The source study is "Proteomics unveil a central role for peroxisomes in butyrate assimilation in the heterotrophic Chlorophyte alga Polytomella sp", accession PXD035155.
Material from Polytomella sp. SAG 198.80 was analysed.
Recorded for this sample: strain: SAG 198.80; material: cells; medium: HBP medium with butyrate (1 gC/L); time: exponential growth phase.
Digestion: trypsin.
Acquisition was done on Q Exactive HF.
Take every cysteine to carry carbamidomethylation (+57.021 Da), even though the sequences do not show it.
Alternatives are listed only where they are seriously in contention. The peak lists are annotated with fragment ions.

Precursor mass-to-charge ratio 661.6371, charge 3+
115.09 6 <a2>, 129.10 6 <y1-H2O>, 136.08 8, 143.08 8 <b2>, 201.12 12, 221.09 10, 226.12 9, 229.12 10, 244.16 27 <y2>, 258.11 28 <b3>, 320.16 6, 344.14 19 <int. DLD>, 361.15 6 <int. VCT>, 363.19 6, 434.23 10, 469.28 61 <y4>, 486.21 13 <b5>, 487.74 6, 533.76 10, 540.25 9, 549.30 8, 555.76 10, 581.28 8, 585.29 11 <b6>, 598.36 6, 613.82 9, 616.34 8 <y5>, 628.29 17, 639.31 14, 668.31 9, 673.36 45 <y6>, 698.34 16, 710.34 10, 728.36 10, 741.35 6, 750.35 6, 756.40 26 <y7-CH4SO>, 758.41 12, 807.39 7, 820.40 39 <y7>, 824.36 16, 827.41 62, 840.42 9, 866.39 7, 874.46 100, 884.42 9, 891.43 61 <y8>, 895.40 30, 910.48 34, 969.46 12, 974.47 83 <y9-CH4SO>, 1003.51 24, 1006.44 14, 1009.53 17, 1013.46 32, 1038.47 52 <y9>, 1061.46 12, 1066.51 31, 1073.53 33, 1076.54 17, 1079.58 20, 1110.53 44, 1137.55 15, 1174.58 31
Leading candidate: AADLDVCTVM(ox)AM(ox)GFPQPK
Match probability: 0.99
Other possibilities: -
Modified residues: oxidation on M10 and oxidation on M12
Theoretical neutral mass: 1981.8948 Da
Precursor mass error: -2.7 ppm
Explained intensity: 38%
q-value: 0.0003
Precursor neutral mass: 1981.889 Da